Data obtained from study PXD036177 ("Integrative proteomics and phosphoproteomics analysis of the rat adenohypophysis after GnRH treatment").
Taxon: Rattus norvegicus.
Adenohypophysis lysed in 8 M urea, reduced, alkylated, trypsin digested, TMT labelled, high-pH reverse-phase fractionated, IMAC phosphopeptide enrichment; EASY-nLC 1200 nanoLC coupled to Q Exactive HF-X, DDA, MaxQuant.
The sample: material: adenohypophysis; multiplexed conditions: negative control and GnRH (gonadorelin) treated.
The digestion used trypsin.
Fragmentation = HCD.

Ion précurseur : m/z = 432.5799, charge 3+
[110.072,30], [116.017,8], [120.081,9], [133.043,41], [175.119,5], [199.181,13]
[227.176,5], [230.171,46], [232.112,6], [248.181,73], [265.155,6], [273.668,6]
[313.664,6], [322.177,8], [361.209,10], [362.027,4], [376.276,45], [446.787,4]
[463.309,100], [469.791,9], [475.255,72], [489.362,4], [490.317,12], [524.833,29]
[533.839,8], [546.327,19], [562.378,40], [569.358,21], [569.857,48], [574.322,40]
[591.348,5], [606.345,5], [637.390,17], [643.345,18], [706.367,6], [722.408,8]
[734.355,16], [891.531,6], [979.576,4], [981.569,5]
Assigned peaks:
376.28	y1 +K[TMT6plex]
463.31	y2 +S
562.38	y3 +V
722.41	y4 +C[Carbamidomethyl]
361.21	b1 +[TMT6plex]-M
475.26	b2 +N
574.32	b3 +V
734.36	b4 +C[Carbamidomethyl]
546.33	a3
133.04	C(cam) immonium
230.17	whole tag
Candidate sequences:
- [TMT6plex]-MNVC[Carbamidomethyl]VSK[TMT6plex] - high
Theoretical neutral mass: 1294.7143 Da; Precursor error: +2.7 ppm; Intensity explained: 53%; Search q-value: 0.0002; Protein: Heterogeneous nuclear ribonucleoprotein L (Hnrnpl, F1LQ48); Residues: 483-489